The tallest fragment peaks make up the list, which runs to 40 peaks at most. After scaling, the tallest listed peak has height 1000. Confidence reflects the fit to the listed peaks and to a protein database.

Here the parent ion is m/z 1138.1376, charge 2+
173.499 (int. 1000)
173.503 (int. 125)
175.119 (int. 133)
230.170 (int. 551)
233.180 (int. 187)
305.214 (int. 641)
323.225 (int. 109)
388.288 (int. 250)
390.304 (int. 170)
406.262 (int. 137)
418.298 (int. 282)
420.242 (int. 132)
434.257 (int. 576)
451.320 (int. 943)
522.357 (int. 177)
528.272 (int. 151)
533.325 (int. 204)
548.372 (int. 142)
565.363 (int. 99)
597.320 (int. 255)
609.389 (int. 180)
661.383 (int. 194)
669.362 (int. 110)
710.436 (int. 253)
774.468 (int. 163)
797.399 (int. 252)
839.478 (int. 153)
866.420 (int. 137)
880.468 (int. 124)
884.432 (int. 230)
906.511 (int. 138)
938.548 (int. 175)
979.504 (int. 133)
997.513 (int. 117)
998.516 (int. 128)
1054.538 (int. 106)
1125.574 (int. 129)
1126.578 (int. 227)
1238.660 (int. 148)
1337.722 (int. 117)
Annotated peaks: 451.320 -> y1 +K[TMTpro], 522.357 -> y2 +A, 609.389 -> y3 +S, 710.436 -> y4 +T, 839.478 -> y5 +E, 938.548 -> y6 +V, 434.257 -> b1 +[TMTpro]-E, 597.320 -> b2 +Y, 797.399 -> b4 +AE, 884.432 -> b5 +S, 997.513 -> b6 +I, 1054.538 -> b7 +G, 1125.574 -> b8 +A, 1238.660 -> b9 +L, 1337.722 -> b10 +V, 866.420 -> b5-H2O, 979.504 -> b6-H2O, 406.262 -> a1, 305.214 -> intact tag, 998.516 -> b6 isotope
Possible peptides:
1) [TMTpro]-EYAESIGALVVETSAK[TMTpro] - 99%
PTMs: a TMTpro tag on the N-terminus and a TMTpro tag on K16 | Calculated mass: 2274.2604 Da | Error: +0.1 ppm | Share of listed intensity explained: 53% | Bond coverage: 14 of 15 | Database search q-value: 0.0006 | Protein's organism: Rattus norvegicus | Residues whose order the peaks leave open: A3-E4

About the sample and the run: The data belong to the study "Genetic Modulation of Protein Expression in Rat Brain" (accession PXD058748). Sample origin: Rattus norvegicus. Conditions of this sample: material: whole brain. The digest was prepared with trypsin. Setup: Orbitrap Fusion, HCD.